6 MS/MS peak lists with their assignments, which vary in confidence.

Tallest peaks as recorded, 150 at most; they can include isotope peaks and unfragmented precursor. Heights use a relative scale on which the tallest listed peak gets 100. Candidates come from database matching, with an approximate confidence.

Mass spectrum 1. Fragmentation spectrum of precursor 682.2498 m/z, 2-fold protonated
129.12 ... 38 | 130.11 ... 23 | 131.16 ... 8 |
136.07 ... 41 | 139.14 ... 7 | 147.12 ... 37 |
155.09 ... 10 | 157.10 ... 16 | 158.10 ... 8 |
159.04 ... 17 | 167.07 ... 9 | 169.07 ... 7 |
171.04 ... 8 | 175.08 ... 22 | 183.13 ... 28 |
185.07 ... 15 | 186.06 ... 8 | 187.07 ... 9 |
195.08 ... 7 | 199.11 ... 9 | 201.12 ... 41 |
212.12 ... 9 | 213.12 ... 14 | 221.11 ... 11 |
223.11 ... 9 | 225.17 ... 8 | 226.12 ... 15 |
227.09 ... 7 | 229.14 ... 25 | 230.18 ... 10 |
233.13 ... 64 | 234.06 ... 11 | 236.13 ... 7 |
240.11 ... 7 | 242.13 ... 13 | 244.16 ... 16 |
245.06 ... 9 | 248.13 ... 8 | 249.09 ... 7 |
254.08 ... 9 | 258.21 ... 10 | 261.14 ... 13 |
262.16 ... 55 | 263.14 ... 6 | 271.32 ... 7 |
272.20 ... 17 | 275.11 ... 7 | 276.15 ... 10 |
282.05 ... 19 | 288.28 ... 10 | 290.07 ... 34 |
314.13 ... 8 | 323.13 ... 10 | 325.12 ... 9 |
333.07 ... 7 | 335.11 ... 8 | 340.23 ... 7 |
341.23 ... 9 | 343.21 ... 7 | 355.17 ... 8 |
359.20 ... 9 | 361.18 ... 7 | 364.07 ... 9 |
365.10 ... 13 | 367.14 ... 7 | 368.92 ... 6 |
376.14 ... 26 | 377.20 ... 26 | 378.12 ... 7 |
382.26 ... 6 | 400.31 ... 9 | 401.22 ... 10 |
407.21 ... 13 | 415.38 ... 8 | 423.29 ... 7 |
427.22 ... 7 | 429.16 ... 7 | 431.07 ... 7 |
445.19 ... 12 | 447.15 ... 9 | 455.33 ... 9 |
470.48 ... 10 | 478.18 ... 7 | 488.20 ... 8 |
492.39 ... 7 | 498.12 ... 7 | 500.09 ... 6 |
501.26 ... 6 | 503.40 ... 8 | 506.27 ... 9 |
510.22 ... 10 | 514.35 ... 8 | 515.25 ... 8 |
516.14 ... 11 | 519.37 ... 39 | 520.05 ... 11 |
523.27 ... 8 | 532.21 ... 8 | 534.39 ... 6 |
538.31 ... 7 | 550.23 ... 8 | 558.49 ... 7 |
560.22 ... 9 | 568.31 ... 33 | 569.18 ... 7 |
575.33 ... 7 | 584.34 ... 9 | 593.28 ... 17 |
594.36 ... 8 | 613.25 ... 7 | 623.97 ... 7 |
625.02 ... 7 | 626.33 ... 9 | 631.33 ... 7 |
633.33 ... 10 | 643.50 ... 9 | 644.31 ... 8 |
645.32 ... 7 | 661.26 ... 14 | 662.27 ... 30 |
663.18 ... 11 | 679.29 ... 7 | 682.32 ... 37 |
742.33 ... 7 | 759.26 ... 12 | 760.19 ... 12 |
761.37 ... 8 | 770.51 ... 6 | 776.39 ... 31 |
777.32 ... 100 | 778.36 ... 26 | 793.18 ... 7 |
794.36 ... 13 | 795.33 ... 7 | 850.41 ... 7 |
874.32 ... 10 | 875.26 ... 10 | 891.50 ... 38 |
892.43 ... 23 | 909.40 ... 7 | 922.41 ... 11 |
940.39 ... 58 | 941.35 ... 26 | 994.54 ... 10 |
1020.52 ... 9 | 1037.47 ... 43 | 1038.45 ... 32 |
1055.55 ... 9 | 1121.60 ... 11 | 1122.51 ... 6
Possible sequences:
- LDPYDS[Phospho]SEDDK (confidence 0.85)
- LDPYDSS[Phospho]EDDK (confidence 0.10)
Annotated peaks for the leading candidate:
m/z 147.12: y1
m/z 262.16: y2
m/z 377.20: y3
m/z 506.27: y4
m/z 593.28: y5
m/z 875.26: y7
m/z 568.31: y9²⁺
m/z 229.14: b2
m/z 129.12: y1-H2O
m/z 244.16: y2-H2O
m/z 359.20: y3-H2O
m/z 488.20: y4-H2O
m/z 575.33: y5-H2O
m/z 662.27: y6-H3PO4
m/z 742.33: y6-H2O
m/z 777.32: y7-H3PO4
m/z 940.39: y8-H3PO4
m/z 1037.47: y9-H3PO4
m/z 519.37: y9-H3PO4²⁺
m/z 201.12: a2
m/z 633.33: precursor-H3PO4²⁺
m/z 136.07: immonium Y
m/z 378.12: y3 isotope
m/z 594.36: y5 isotope
m/z 663.18: y6-H3PO4 isotope
m/z 778.36: y7-H3PO4 isotope
m/z 941.35: y8-H3PO4 isotope

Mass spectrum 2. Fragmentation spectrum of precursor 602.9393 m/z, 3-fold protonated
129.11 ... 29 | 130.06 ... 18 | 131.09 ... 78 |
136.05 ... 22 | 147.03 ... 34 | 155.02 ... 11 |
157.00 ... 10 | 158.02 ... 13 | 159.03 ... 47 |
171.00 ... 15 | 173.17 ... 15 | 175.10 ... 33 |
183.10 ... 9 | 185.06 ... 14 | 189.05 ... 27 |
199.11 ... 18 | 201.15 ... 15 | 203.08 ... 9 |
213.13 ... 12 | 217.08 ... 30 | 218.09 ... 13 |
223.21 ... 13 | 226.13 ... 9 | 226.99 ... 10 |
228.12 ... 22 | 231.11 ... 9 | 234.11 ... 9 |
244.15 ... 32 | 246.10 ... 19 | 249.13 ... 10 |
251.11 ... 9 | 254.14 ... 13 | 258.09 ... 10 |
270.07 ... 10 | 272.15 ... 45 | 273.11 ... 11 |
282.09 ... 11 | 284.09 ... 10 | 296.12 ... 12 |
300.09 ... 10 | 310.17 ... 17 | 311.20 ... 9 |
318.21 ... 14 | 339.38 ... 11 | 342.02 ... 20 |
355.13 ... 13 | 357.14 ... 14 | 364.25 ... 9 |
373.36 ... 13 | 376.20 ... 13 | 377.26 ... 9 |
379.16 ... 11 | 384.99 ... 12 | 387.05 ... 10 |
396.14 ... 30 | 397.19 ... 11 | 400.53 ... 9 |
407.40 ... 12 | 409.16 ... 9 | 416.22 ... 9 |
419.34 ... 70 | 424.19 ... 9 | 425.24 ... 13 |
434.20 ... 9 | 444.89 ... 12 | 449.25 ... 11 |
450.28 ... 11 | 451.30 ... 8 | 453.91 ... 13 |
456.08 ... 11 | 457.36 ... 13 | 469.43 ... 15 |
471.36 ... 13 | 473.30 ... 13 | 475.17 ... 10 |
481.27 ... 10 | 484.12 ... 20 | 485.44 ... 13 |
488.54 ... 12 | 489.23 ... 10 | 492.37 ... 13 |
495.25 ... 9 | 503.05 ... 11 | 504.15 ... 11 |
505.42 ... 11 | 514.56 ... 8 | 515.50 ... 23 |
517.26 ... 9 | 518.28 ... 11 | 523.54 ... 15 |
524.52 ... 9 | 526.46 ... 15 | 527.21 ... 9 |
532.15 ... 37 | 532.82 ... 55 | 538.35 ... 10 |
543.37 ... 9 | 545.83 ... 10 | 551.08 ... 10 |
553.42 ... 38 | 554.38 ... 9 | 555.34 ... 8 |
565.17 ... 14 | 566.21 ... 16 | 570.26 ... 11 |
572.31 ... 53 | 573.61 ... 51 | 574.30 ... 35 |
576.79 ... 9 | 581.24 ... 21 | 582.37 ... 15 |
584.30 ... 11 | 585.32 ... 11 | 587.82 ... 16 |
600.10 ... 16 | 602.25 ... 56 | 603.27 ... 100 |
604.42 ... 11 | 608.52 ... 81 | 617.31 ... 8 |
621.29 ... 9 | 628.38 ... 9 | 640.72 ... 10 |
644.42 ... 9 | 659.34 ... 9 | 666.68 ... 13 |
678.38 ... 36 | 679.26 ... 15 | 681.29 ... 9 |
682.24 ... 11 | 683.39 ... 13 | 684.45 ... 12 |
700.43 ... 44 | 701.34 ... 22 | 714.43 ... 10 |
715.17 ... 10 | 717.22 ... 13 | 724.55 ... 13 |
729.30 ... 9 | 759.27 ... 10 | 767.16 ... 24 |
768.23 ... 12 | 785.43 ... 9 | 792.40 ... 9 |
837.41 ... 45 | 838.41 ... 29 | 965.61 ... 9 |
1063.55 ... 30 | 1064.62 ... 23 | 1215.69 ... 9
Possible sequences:
- SASETST[Phospho]PEHQGGGLLR (confidence 0.75)
- SASETS[Phospho]TPEHQGGGLLR (confidence 0.15)
- SASET[Phospho]STPEHQGGGLLR (confidence 0.10)
Annotated peaks for the leading candidate:
m/z 175.10: y1
m/z 572.31: y6
m/z 700.43: y7
m/z 837.41: y8
m/z 419.34: y8²⁺
m/z 1063.55: y10
m/z 532.15: y10²⁺
m/z 159.03: b2
m/z 246.10: b3
m/z 158.02: y1-NH3
m/z 683.39: y7-NH3
m/z 357.14: b4-H2O
m/z 131.09: a2
m/z 574.30: y16³⁺ or y11-H3PO4²⁺
m/z 701.34: y7 isotope
m/z 838.41: y8 isotope
m/z 1064.62: y10 isotope

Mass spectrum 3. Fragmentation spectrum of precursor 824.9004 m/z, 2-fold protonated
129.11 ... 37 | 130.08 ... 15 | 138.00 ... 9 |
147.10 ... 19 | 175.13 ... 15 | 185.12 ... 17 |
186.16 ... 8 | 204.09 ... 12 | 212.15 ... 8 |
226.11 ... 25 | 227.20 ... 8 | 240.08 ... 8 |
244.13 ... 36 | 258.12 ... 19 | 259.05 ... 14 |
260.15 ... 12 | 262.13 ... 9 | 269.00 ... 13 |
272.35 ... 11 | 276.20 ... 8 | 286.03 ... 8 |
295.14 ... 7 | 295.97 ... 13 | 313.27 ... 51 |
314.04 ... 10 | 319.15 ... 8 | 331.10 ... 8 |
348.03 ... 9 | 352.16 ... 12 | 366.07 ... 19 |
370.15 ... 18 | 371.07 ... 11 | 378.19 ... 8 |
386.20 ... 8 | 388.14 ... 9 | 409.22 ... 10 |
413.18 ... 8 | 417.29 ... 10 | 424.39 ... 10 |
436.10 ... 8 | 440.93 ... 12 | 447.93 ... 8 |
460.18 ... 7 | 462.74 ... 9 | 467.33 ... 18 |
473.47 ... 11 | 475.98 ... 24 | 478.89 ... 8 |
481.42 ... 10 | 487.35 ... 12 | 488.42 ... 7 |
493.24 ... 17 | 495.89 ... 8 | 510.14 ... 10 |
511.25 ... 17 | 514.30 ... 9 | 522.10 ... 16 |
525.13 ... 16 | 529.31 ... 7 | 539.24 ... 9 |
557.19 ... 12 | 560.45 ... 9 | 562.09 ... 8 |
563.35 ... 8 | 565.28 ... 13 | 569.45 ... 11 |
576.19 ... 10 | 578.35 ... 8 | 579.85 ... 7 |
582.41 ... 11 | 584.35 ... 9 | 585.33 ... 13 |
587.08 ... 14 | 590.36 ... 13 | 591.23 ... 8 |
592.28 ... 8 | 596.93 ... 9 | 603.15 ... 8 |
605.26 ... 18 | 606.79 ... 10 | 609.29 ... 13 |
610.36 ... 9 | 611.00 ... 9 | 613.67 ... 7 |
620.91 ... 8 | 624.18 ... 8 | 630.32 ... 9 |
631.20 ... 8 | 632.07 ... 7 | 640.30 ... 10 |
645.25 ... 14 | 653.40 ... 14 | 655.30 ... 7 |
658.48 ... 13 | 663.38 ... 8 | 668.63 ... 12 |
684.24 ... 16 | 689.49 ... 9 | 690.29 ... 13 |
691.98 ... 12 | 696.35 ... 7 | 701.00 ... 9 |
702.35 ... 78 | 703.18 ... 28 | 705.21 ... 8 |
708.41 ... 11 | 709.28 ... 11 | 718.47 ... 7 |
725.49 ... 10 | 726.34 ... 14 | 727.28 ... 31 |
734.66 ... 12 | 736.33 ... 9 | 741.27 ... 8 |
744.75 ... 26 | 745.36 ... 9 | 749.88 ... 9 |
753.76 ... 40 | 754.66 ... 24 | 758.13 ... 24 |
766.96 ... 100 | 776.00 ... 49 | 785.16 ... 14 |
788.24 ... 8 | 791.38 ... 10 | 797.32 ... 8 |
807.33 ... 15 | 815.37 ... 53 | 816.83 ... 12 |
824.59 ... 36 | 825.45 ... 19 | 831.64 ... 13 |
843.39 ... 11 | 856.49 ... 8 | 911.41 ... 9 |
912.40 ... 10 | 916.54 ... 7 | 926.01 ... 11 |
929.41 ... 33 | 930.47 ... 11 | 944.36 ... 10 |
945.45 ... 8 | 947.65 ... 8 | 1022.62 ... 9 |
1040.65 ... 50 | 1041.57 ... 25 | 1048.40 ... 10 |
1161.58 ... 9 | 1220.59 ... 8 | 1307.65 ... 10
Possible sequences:
- ERTEADLPKPTS[Phospho]PK (confidence 0.80)
- ERTEADLPKPT[Phospho]SPK (confidence 0.15)
Annotated peaks for the leading candidate:
m/z 147.10: y1
m/z 244.13: y2
m/z 609.29: y5
m/z 286.03: b2
m/z 702.35: b6
m/z 815.37: b7
m/z 912.40: b8
m/z 1040.65: b9
m/z 129.11: y1-H2O
m/z 226.11: y2-H2O
m/z 313.27: y3-H3PO4
m/z 511.25: y5-H3PO4
m/z 592.28: y5-NH3
m/z 736.33: y7-H3PO4
m/z 370.15: b3-NH3
m/z 684.24: b6-H2O
m/z 797.32: b7-H2O
m/z 1220.59: b11-H2O
m/z 1307.65: b12-H3PO4
m/z 258.12: a2
m/z 776.00: precursor-H3PO4²⁺
m/z 703.18: b6 isotope
m/z 1041.57: b9 isotope

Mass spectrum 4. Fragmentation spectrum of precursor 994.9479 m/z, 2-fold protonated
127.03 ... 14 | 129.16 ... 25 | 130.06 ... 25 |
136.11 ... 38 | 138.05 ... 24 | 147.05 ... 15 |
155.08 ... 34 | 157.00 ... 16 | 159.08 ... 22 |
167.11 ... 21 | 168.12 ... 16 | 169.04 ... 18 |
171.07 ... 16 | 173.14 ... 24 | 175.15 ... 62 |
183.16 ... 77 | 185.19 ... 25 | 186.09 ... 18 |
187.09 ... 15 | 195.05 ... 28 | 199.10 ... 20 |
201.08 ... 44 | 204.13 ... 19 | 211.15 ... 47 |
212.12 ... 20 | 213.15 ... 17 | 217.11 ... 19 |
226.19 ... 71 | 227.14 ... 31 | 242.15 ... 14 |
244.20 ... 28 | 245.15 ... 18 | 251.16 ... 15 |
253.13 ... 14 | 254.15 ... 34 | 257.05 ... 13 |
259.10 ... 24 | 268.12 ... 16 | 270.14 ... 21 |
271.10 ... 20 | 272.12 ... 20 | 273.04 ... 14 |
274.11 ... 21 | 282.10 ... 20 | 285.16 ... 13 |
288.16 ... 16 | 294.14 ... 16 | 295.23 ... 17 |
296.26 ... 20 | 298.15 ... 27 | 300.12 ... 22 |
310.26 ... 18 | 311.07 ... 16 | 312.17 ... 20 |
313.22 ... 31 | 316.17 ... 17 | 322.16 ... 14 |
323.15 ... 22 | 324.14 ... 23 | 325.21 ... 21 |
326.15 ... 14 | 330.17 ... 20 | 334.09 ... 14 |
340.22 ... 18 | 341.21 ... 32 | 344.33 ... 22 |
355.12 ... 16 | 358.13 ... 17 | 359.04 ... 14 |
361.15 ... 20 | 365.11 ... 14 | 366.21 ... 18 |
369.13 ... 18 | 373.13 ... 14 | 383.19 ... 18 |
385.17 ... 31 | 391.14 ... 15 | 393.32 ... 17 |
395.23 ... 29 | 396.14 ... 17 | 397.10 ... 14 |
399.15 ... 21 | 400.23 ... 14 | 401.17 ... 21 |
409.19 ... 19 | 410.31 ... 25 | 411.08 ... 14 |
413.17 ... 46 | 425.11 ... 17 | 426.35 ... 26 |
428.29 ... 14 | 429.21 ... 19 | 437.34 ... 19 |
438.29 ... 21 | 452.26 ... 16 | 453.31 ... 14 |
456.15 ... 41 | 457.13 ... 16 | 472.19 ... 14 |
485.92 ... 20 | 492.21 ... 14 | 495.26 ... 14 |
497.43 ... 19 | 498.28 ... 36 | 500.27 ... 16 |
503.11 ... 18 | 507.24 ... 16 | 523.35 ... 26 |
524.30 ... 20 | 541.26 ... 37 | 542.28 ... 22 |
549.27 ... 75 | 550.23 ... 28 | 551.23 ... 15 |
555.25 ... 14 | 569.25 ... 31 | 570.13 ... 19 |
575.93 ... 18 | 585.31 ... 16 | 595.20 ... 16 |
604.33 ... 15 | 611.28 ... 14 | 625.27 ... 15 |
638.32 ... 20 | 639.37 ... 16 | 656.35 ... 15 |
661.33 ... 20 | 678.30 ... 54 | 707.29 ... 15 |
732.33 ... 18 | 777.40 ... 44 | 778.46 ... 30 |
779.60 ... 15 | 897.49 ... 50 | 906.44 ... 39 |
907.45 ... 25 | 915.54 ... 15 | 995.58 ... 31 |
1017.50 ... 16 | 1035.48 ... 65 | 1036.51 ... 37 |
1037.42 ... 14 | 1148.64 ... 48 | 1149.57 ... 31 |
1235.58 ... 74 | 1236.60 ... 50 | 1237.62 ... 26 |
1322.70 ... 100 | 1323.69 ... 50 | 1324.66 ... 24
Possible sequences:
- ASLS[Phospho]DLSSLEEVEGMSVR (confidence 0.95)
Annotated peaks:
m/z 175.15: y1
m/z 274.11: y2
m/z 361.15: y3
m/z 492.21: y4
m/z 549.27: y5
m/z 678.30: y6
m/z 777.40: y7
m/z 906.44: y8
m/z 1035.48: y9
m/z 1148.64: y10
m/z 1235.58: y11
m/z 1322.70: y12
m/z 159.08: b2
m/z 272.12: b3
m/z 661.33: y6-NH3
m/z 1017.50: y9-H2O
m/z 254.15: b3-H2O
m/z 341.21: b4-H3PO4
m/z 456.15: b5-H3PO4
m/z 569.25: b6-H3PO4
m/z 656.35: b7-H3PO4
m/z 244.20: a3
m/z 457.13: b5-H3PO4 isotope
m/z 550.23: y5 isotope
m/z 907.45: y8 isotope
m/z 1036.51: y9 isotope
m/z 1149.57: y10 isotope
m/z 1236.60: y11 isotope
m/z 1323.69: y12 isotope

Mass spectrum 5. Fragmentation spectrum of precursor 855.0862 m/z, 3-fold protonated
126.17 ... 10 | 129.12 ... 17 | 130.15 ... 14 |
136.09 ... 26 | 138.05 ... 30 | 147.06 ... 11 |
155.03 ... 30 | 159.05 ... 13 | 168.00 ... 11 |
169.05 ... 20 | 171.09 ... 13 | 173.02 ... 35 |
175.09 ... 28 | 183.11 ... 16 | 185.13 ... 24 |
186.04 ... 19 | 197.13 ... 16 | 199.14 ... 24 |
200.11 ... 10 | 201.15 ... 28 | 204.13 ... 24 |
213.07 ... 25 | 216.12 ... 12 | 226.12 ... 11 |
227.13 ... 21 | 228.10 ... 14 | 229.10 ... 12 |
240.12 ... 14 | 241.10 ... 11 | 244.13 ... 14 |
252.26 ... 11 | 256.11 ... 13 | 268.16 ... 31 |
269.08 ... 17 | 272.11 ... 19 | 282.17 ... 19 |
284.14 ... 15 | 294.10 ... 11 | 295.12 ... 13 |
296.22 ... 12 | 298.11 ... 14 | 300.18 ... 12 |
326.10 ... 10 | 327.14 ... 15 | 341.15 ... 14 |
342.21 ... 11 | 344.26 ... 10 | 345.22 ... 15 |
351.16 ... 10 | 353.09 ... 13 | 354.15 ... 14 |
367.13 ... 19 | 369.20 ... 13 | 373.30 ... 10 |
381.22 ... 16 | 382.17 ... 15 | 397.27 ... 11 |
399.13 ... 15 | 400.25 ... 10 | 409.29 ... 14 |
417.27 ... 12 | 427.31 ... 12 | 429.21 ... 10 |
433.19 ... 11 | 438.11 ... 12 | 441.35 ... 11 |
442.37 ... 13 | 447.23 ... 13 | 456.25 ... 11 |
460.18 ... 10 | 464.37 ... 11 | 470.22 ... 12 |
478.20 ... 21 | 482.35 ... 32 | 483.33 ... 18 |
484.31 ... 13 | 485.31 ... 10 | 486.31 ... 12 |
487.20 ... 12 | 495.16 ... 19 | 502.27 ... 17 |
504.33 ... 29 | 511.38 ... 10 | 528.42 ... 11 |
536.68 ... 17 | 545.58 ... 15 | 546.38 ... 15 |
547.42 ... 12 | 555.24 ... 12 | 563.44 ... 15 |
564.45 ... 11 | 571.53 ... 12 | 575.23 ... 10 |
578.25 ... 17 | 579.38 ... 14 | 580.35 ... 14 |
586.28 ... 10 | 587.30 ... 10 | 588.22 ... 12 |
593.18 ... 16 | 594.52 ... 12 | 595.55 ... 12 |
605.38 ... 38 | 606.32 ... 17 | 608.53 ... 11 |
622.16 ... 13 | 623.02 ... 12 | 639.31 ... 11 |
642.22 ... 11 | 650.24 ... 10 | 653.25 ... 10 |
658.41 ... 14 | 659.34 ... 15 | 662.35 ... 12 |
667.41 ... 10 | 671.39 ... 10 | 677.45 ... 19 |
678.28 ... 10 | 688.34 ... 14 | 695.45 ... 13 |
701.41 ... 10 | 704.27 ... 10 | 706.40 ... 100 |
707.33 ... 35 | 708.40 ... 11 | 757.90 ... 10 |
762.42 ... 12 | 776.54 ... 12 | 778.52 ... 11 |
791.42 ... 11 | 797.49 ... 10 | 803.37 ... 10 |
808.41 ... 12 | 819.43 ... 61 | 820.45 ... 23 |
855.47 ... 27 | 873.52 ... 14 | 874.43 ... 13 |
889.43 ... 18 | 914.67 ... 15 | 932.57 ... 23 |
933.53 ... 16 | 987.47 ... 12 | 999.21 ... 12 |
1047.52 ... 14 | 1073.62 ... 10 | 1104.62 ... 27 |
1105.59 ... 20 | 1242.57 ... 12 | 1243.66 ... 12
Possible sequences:
- VTPGILNLS[Phospho]PDNSAGDLLTTSQNR (confidence 0.70)
- VTPGILNLSPDNS[Phospho]AGDLLTTSQNR (confidence 0.20)
- VT[Phospho]PGILNLSPDNSAGDLLTTSQNR (confidence 0.10)
Annotated peaks for the leading candidate:
m/z 175.09: y1
m/z 417.27: y3
m/z 504.33: y4
m/z 605.38: y5
m/z 706.40: y6
m/z 819.43: y7
m/z 932.57: y8
m/z 1047.52: y9
m/z 1104.62: y10
m/z 201.15: b2
m/z 695.45: b7
m/z 486.31: y4-H2O
m/z 587.30: y5-H2O
m/z 183.11: b2-H2O
m/z 563.44: b6-H2O
m/z 677.45: b7-H2O
m/z 173.02: a2
m/z 606.32: y5 isotope
m/z 678.28: b7-H2O isotope
m/z 707.33: y6 isotope
m/z 820.45: y7 isotope
m/z 933.53: y8 isotope
m/z 1105.59: y10 isotope

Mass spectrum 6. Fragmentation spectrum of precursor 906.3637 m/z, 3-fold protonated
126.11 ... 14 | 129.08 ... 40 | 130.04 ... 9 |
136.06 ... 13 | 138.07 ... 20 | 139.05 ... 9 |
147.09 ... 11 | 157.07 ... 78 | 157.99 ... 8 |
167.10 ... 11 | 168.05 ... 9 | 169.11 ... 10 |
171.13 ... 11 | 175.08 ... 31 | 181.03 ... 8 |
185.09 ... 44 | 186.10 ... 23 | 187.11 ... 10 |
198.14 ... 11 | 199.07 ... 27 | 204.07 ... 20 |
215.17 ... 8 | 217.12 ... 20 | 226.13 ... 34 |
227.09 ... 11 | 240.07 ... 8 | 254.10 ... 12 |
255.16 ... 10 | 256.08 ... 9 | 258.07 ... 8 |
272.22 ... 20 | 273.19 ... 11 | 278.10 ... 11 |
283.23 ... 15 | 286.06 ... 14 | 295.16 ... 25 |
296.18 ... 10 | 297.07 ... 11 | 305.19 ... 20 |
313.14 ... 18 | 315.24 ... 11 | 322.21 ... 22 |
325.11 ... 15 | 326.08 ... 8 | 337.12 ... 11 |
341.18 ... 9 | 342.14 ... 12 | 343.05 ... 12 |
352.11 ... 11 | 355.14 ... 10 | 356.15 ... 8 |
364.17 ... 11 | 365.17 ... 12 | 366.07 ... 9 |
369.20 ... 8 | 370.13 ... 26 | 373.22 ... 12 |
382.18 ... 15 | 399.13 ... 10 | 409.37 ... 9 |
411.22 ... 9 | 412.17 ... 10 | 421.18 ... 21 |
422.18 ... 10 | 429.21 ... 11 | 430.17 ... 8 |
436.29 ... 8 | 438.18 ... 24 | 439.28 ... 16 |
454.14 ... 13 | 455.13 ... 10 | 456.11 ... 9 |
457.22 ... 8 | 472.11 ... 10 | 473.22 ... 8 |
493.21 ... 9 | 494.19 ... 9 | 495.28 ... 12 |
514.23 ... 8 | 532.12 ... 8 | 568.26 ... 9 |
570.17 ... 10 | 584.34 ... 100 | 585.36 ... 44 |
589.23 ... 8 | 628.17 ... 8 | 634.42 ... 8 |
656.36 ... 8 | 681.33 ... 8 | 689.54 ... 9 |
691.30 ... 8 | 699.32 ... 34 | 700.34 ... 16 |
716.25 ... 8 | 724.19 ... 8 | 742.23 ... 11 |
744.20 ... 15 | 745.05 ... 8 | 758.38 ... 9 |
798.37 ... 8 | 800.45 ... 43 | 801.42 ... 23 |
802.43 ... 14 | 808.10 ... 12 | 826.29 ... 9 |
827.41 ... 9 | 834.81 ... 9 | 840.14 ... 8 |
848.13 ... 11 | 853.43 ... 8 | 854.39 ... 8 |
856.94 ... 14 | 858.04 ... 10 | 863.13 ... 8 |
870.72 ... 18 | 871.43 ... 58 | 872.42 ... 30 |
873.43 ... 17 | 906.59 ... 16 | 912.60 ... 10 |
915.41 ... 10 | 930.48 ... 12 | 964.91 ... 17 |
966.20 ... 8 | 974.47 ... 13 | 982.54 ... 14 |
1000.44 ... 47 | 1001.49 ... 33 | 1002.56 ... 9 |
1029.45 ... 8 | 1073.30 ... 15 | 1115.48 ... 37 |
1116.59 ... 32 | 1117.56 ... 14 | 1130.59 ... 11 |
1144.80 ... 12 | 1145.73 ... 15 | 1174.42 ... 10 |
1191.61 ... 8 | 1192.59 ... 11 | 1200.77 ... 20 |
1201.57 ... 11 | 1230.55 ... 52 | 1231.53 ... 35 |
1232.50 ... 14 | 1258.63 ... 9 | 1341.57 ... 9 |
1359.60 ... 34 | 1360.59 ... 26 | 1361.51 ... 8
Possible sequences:
- SPQGSSES[Phospho]TSSDKEDDEATDYVFR (confidence 0.30)
- SPQGSSEST[Phospho]SSDKEDDEATDYVFR (confidence 0.25)
- SPQGSSESTSS[Phospho]DKEDDEATDYVFR (confidence 0.20)
- SPQGSSESTS[Phospho]SDKEDDEATDYVFR (confidence 0.15)
Annotated peaks for the leading candidate:
m/z 175.08: y1
m/z 322.21: y2
m/z 421.18: y3
m/z 584.34: y4
m/z 699.32: y5
m/z 800.45: y6
m/z 871.43: y7
m/z 1000.44: y8
m/z 1115.48: y9
m/z 1230.55: y10
m/z 1359.60: y11
m/z 1174.42: y20²⁺
m/z 185.09: b2
m/z 313.14: b3
m/z 370.13: b4
m/z 840.14: b8
m/z 305.19: y2-NH3
m/z 681.33: y5-H2O
m/z 853.43: y7-H2O
m/z 1341.57: y11-H2O
m/z 167.10: b2-H2O
m/z 295.16: b3-H2O
m/z 656.36: b7-NH3
m/z 157.07: a2 or y1-H2O
m/z 744.20: b14²⁺ or y12²⁺
m/z 136.06: immonium Y
m/z 585.36: y4 isotope
m/z 700.34: y5 isotope
m/z 801.42: y6 isotope
m/z 872.42: y7 isotope
m/z 1001.49: y8 isotope
m/z 1116.59: y9 isotope
m/z 1231.53: y10 isotope
m/z 1360.59: y11 isotope

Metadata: The sample was taken from Mus musculus. MS instrument: Orbitrap Fusion Lumos. MS2 resolution: low (0.5 m/z tolerance).